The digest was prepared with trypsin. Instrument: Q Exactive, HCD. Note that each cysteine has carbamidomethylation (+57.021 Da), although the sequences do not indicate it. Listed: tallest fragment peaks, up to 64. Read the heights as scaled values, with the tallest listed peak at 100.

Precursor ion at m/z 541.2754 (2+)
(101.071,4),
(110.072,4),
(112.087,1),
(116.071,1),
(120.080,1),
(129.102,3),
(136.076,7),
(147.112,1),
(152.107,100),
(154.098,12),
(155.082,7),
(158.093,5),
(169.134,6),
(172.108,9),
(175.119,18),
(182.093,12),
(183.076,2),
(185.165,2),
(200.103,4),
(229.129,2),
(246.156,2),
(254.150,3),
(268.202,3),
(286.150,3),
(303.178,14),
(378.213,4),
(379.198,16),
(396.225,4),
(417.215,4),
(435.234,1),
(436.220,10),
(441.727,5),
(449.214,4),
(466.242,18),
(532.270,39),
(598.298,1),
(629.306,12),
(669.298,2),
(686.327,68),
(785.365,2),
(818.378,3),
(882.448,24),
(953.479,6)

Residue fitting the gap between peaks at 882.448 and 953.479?
Between the peaks lies a gap of 71.031, matching alanine (A), for which the residue mass is 71.037.

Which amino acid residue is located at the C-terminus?
R, that is, arginine.

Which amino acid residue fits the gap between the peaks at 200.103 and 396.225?
The step is 196.122; lysine (K) with crotonylation has residue mass 196.121 and matches it.

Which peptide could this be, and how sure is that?
QAK[Crotonyl]GYYGAR
Chance of being right: 99%
Not ruled out: none found

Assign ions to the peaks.
101.071 = a1 | 112.087 = imm(R-NH3) | 136.076 = imm(Y) | 158.093 = y1-NH3 | 172.108 = a2 | 175.119 = y1 | 182.093 = b2-H2O | 183.076 = b2-NH3 | 200.103 = b2 | 229.129 = y2-NH3 | 246.156 = y2 | 254.150 = internal-K[Crotonyl]G | 286.150 = y3-NH3 | 303.178 = y3 | 378.213 = b3-H2O | 379.198 = b3-NH3 | 396.225 = b3 | 417.215 = internal-K[Crotonyl]GY | 435.234 = b4-H2O | 436.220 = b4-NH3 | 441.727 = y7++ | 449.214 = y4-NH3 | 466.242 = y4 | 532.270 = p-H2O++ | 598.298 = b5-H2O | 629.306 = y5 | 669.298 = y6-NH3 | 686.327 = y6 | 818.378 = b7-H2O | 882.448 = y7 | 953.479 = y8

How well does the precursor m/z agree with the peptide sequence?
A theoretical m/z of 541.2749 puts the error at +0.9 ppm.

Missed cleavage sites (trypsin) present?
No.

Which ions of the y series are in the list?
y1, y2, y3, y4, y5, y6, y7 and y8.